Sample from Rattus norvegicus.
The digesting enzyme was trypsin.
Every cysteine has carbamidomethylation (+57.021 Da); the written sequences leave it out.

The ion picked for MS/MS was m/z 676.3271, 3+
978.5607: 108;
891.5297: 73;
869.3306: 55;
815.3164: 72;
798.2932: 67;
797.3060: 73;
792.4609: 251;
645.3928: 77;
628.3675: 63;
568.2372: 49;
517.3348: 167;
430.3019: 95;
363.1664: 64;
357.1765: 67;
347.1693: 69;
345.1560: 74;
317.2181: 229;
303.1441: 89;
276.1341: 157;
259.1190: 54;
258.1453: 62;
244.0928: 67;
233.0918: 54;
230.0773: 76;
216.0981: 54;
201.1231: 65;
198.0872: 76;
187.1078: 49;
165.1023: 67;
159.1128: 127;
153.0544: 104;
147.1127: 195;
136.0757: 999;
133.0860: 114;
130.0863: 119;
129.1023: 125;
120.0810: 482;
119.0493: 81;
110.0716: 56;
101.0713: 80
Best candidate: QDLNDNDAYSVFQSIGLK
How sure: high
Calculated mass: 2025.9643 Da; Precursor mass error: -2.4 ppm; Explained intensity: 85%; Cleavages seen: 11 of 17; Observed mass: 2025.959 Da; Residues whose order the peaks leave open: Q1-D2, N4-D7, A8-Y9, G16-L17
Explained peaks: a1+ = 101.0713, immonium F = 120.0810, y1-H2O+ = 129.1023, y1-NH3+ = 130.0863, immonium Y = 136.0757, y1+ = 147.1127, y3++ = 159.1128, int(SV) = 187.1078, int(SI) = 201.1231, a2+ = 216.0981, int(ND) = 230.0773, b2+ = 244.0928, int(SIG) = 258.1453, int(FQ) = 276.1341, y3+ = 317.2181, int(FQS-H2O) = 345.1560, b3+ = 357.1765, int(FQS) = 363.1664, y4+ = 430.3019, y5+ = 517.3348, b5-H2O+ = 568.2372, y6-NH3+ = 628.3675, y6+ = 645.3928, y7+ = 792.4609, b7-H2O+ = 797.3060, b7-NH3+ = 798.2932, b7+ = 815.3164, b8-NH3+ = 869.3306, y8+ = 891.5297, y9+ = 978.5607